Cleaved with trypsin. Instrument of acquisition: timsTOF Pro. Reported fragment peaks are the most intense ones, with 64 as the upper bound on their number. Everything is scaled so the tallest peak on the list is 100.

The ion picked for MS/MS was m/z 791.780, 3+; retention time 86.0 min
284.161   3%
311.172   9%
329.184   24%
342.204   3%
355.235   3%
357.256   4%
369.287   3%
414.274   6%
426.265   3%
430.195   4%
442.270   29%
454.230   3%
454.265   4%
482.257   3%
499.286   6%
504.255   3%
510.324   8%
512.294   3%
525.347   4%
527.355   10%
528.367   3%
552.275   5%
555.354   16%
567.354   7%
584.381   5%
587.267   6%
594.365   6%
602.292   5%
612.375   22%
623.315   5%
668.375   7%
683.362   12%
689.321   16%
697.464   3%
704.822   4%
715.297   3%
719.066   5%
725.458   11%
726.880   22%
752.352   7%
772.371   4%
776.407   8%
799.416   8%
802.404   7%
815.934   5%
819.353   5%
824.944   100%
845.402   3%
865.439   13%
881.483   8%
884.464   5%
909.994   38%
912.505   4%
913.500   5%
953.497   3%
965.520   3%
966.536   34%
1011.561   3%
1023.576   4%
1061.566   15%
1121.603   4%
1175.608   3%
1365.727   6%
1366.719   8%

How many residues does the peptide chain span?
It has 22 residues.

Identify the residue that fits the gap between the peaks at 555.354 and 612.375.
Delta = 57.021; match: glycine (G) (residue mass 57.021).

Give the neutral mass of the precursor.
Mass (neutral) 2372.318 Da, computed as (m/z − 1.00728) × 3.

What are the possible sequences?
LSQILGIPVSPEQVIMSHSPLK
ID confidence: confident, 99%
Other contenders: none in contention

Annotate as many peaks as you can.
y3 = 357.26, y6 = 668.38, y7 = 799.42, y8 = 912.51, y9 = 1011.56, y12 = 1365.73, y12(2+) = 683.36, y13(2+) = 726.88, y14(2+) = 776.41, y15(2+) = 824.94, y16(2+) = 881.48, y17(2+) = 909.99, y18(2+) = 966.54, b3 = 329.18, b4 = 442.27, b5 = 555.35, b6 = 612.38, b7 = 725.46, b18(2+) = 965.52, y4-18 = 426.27, y10-18 = 1121.60, y15-18(2+) = 815.93, b3-18 = 311.17, b6-18 = 594.37, a4 = 414.27, a5 = 527.36, a6 = 584.38, a7 = 697.46, int. PVS = 284.16, int. QIL = 355.24, int. PEQV = 454.23, y12+i = 1366.72

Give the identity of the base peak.
m/z 824.944 is due to y15(2+), that is, the last 15 residues (PVSPEQVIMSHSPLK), charge 2+.

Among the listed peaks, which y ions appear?
y3, y6, y7, y8, y9, y12, y13, y14, y15, y16, y17 and y18.

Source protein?
Haloacid dehalogenase-like hydrolase domain-containing 5 (BJG266_LOCUS31613, A0A819GLB8, Adineta steineri), residues 95 to 116.